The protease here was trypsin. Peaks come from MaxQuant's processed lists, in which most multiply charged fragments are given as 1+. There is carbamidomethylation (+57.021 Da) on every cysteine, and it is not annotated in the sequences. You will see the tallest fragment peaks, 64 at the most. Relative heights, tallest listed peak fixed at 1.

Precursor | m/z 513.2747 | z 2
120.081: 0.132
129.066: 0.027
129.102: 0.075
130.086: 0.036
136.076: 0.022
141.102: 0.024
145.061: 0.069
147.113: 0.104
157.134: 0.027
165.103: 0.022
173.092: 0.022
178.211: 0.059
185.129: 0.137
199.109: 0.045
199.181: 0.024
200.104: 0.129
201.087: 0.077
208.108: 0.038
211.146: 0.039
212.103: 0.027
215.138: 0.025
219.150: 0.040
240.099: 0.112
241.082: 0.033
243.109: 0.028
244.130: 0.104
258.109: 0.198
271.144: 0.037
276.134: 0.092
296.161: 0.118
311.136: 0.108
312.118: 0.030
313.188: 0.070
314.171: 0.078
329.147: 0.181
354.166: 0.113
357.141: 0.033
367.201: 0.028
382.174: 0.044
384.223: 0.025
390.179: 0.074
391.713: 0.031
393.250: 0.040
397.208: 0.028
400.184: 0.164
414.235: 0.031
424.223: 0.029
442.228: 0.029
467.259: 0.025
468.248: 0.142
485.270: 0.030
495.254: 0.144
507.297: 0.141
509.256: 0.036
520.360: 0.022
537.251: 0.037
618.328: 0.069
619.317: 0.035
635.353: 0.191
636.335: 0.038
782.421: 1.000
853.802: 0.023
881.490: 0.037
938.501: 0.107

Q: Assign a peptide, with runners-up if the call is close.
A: SGVFQNFVK [99%]

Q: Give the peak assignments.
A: 120.081 (immonium F) | 129.102 (y(1)-H2O) | 130.086 (y(1)-NH3) | 145.061 (b(2)) | 147.113 (y(1)) | 243.109 (internal QN) | 244.130 (b(3)) | 276.134 (internal FQ) | 390.179 (internal FQN) | 391.713 (y(6)^2) | 393.250 (y(3)) | 507.297 (y(4)) | 618.328 (y(5)-NH3) | 635.353 (y(5)) | 782.421 (y(6)) | 881.490 (y(7))

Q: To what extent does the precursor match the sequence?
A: Error in ppm: +0.6 (calculated m/z 513.2744).

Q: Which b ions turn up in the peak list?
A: b2 and b3.

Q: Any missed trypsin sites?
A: Count: 0.